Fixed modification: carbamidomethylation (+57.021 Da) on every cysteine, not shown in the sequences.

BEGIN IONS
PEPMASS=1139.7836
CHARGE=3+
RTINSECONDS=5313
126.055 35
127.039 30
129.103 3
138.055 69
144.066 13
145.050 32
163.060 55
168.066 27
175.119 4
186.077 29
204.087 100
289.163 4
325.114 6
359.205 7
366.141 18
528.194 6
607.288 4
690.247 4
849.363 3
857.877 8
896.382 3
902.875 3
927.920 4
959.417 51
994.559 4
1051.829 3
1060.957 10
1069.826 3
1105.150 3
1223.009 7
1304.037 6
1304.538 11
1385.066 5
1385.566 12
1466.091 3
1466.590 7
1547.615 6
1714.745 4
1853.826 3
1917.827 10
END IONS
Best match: IPTDMFN(+1702.58)SSDTM(+15.99)PSR (confidence 90%)
Modifications: an N-glycan of composition HexNAc2Hex8 on N7 and oxidation on M12 | Intensity explained: 65% | Backbone bonds with an ion: 4 of 14 | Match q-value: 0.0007 | Neutral mass: 3416.329 Da | Residues whose order the peaks leave open: I1-N7, S8-D10, T11-M12, P13-S14
Annotated peaks:
HexNAc	204.09
HexNAc fragment	138.06
Y1^2+	959.42
HexNAc-H2O	186.08
HexNAc-2H2O	168.07
HexHexNAc	366.14
HexNAc fragment	144.07
y12-H2O	1385.57
Y5^2+ isotope	1304.54
Y1	1917.83
Y2^2+	1060.96
Y0^2+	857.88
Y4^2+	1223.01
y3	359.21
Hex2HexNAc	528.19
Y5^2+	1304.04
y1	175.12
Y0	1714.75
y5	607.29
y8	896.38

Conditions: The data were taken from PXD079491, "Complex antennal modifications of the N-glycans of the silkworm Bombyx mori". The sample comes from Bombyx mori. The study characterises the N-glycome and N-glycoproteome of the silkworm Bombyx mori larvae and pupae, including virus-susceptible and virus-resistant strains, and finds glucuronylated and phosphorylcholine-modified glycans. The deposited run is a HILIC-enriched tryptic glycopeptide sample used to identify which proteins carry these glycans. Experimental condition: extract: HILIC glycopeptide enrichment, trypsin in-solution digest. The sample was digested using trypsin. Instrument used: Q Exactive HF. Fragmentation used: HCD.